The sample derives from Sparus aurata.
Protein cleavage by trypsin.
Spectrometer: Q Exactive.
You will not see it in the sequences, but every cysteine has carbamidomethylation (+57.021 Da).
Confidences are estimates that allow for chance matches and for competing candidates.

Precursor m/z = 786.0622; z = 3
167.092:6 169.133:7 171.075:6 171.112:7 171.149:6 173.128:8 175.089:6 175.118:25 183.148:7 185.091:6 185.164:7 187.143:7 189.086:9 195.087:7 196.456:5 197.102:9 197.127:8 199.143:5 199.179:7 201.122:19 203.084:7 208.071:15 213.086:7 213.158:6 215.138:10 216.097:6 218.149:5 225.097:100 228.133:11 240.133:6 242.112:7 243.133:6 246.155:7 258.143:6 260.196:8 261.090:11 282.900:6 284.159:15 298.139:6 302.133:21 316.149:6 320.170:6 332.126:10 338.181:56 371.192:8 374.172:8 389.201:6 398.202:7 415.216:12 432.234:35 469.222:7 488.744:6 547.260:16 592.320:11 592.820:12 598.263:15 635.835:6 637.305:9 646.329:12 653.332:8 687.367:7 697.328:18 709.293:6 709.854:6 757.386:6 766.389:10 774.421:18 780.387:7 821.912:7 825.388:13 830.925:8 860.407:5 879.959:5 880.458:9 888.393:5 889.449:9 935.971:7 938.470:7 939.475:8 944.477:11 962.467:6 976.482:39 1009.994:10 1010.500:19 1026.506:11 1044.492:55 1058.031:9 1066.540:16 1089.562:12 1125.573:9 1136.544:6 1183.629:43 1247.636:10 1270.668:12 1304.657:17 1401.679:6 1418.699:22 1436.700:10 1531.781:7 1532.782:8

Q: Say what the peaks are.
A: 173.128: internal-IS-CO | 175.118: y1 | 187.143: internal-TI-CO | 197.102: a2 | 197.127: internal-TI-H2O | 201.122: internal-IS | 215.138: internal-TI | 216.097: internal-GGT | 225.097: b2 | 228.133: internal-VQ | 246.155: y2 | 261.090: internal-ME | 298.139: internal-ISD-H2O | 316.149: internal-ISD | 320.170: b3-H2O | 338.181: b3 | 374.172: internal-LME | 432.234: y3 | 469.222: b4 | 488.744: y8²⁺ | 547.260: y4 | 598.263: b5 | 646.329: y5 | 697.328: b6 | 709.854: y13²⁺ | 766.389: y14²⁺ | 774.421: y6 | 780.387: precursor-NH3³⁺ | 821.912: y15-NH3²⁺ | 825.388: b7 | 879.959: y16²⁺ | 880.458: y16²⁺ M+1 | 889.449: y7 | 935.971: y17-NH3²⁺ | 938.470: b8 | 939.475: b8 M+1 | 944.477: y17²⁺ | 976.482: y8 | 1009.994: y18²⁺ | 1010.500: y18²⁺ M+1 | 1058.031: y19-NH3²⁺ | 1066.540: y19²⁺ | 1089.562: y9 | 1247.636: y11 | 1304.657: y12 | 1401.679: y13-NH3 | 1418.699: y13 | 1531.781: y14 | 1532.782: y14 M+1

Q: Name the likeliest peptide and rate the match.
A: SHLMEVQLNGGTISDKVDWAR
ID confidence: 99%
Lower-ranked matches: nothing close
Likely interfering peptide: TSLSPGSGVVTYYLK, charge 2, m/z 786.42; its peaks: 189.086: b2 | 260.196: y2 | 389.201: b4 | 687.367: y5 | 1183.629: y11 | 1270.668: y12